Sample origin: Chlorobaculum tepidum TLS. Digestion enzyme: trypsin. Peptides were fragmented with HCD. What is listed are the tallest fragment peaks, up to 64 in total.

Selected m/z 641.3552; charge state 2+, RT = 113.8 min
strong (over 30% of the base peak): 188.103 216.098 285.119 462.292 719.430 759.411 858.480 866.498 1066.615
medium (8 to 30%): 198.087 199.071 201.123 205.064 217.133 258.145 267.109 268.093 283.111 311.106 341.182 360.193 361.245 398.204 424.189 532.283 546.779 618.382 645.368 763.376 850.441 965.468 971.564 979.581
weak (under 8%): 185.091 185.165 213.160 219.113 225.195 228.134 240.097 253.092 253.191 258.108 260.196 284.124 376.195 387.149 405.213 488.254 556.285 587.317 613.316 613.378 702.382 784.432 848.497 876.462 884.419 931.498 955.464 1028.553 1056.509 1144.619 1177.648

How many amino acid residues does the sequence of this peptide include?
Number of residues: 12.

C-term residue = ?
Lysine [K].

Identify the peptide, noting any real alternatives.
NTSIFTGVTTIK
Confidence: firm, 99%
Other candidates: nothing close

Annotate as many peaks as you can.
| m/z | ion |
|---|---|
| 866.498 | y(8) |
| 216.098 | b(2) |
| 1066.615 | y(10) |
| 719.430 | y(7) |
| 285.119 | b(3)-H2O |
| 188.103 | a(2) |
| 462.292 | y(4) |
| 979.581 | y(9) |
| 618.382 | y(6) |
| 198.087 | b(2)-H2O |
| 201.123 | int(SI) |
| 361.245 | y(3) |
| 398.204 | b(4)-H2O |
| 199.071 | b(2)-NH3 |
| 258.145 | int(TGV) |
| 260.196 | y(2) |
| 405.213 | int(FTGV) |

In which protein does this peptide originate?
VpsC protein (vpsC, Q8KFK1), residues 35 to 46.

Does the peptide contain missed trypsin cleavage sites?
None present.

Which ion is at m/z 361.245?
Identity of m/z 361.245: y(3) - the last 3 residues (TIK), charge 1+.